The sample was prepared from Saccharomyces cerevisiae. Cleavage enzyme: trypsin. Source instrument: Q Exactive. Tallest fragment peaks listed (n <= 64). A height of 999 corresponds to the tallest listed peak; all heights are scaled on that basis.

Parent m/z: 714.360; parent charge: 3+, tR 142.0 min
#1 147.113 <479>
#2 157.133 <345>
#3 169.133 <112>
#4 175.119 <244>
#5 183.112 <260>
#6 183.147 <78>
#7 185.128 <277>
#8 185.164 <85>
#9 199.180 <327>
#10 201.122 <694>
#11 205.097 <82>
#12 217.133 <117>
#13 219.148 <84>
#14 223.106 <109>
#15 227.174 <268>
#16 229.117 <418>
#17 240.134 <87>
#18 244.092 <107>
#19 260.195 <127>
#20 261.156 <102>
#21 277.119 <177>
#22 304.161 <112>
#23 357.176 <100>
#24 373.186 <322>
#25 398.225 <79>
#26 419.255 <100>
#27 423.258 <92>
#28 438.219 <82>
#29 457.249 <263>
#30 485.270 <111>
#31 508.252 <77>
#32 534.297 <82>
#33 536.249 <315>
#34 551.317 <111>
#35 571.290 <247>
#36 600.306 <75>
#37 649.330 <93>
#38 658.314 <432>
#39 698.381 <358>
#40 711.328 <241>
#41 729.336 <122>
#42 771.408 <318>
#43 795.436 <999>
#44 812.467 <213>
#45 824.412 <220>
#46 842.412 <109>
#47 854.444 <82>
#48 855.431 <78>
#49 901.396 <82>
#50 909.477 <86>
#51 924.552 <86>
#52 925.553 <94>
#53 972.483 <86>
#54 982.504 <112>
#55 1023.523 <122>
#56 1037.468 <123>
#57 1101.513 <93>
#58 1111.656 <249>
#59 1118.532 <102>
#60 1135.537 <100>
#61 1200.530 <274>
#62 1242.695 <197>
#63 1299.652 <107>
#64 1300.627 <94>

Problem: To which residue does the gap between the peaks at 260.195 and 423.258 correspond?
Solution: gap=163.063; residue=tyrosine (Y); residue mass=163.063

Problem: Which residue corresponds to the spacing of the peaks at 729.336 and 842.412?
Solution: The separation is 113.076, consistent with leucine or isoleucine (L/I) at residue mass 113.084.

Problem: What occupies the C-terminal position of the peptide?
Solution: K = lysine.

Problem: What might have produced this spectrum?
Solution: EVEKNELFENNPFQYIK
Probability: 0.99
Runners-up: none

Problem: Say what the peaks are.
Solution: y1 at 147.113, y2 at 260.195, y3 at 423.258, y4 at 551.317, y5 at 698.381, y6 at 795.436, y6^2+ at 398.225, y7 at 909.477, y8 at 1023.523, b2 at 229.117, b6 at 729.336, b7 at 842.412, b9 at 1118.532, y4-NH3 at 534.297, y9-NH3 at 1135.537, b6-H2O at 711.328, b7-H2O at 824.412, b9-NH3 at 1101.513, a2 at 201.122, int(NE) at 244.092, int(LF) at 261.156, int(FE) at 277.119, int(NEL) at 357.176, int(PFQ) at 373.186, int(KNEL) at 485.270, int(PFQY) at 536.249, int(PFQYI) at 649.330

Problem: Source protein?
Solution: Rho-GTPase-activating protein LRG1 (LRG1, P35688), residues 394 to 410.